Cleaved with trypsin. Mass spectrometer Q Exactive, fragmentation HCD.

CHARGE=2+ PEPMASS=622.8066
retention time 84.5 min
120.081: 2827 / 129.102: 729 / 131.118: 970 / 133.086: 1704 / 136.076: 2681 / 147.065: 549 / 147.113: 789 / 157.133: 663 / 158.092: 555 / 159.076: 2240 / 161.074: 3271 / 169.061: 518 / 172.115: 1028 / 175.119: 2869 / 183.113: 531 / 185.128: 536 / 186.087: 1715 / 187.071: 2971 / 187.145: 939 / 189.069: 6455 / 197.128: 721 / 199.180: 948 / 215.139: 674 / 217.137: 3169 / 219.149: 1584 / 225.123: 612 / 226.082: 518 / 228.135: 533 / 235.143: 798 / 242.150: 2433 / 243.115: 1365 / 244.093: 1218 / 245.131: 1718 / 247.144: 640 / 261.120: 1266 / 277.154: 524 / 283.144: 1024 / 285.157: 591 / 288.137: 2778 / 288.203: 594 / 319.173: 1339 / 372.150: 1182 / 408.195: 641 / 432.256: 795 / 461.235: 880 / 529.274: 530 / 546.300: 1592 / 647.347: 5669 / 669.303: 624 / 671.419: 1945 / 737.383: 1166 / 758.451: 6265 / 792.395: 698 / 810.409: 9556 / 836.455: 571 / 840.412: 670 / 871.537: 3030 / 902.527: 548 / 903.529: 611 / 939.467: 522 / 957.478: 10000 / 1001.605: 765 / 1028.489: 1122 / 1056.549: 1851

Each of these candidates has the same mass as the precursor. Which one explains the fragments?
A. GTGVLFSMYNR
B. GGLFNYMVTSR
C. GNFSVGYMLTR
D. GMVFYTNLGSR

Answer: D
For the b and y ions, the match counts are 2 for A, 2 for B, 1 for C and 10 for D.

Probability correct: 99%
Labelled peaks: imm F = 120.08, imm Y = 136.08, y1-17 = 158.09, a2 = 161.07, y1 = 175.12, b2 = 189.07, internal VF-28 = 219.15, internal NL = 228.14, internal VF = 247.14, internal NLG = 285.16, b3 = 288.14, y3 = 319.17, y4 = 432.26, y5-17 = 529.27, y5 = 546.30, y6 = 647.35, y7-18 = 792.40, y7 = 810.41, y8-18 = 939.47, y8 = 957.48, y9 = 1056.55
Likely co-fragmented peptide: DAGQISGLNVLR (2+), giving b2 = 187.07, b3 = 244.09, y2 = 288.20, b4 = 372.15, y6 = 671.42, y7 = 758.45, y8 = 871.54